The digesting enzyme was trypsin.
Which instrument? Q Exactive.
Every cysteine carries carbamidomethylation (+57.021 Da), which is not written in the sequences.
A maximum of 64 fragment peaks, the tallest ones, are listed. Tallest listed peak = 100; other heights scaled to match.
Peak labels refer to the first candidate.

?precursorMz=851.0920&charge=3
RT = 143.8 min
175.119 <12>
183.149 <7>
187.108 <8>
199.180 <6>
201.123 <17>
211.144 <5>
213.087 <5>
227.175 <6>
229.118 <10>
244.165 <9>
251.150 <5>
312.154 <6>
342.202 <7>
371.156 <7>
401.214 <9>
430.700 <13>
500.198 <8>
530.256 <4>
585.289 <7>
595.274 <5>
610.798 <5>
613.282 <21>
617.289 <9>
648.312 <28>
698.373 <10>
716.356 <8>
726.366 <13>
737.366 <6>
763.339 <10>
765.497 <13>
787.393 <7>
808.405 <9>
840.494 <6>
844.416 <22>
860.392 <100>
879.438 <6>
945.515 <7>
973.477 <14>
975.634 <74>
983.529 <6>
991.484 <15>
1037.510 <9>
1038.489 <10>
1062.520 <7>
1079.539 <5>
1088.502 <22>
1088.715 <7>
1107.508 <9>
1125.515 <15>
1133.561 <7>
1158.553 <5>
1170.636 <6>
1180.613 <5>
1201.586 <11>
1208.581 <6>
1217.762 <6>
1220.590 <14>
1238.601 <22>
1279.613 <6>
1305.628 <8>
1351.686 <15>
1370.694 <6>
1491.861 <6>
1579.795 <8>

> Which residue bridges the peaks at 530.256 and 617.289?
With a residue mass of 87.032, serine (S) matches the gap of 87.033.

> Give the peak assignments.
175.119 y1
401.214 y3
530.256 y4
617.289 y5
716.356 y6
787.393 y7
844.416 y8
991.484 y9
1062.520 y10
1133.561 y11
1158.553 b10
1305.628 b11
973.477 y9-H2O

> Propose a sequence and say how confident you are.
- VANILRDDCTFLAAFGAVSEPER - 99%

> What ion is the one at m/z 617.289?
The peak at m/z 617.289 is y5: the last 5 residues (SEPER), charge 1+.

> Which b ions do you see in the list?
b10 and b11.

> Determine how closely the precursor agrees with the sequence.
The m/z should be 851.0918 in theory, so the error is +0.2 ppm.

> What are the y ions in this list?
y1, y3, y4, y5, y6, y7, y8, y9, y10 and y11.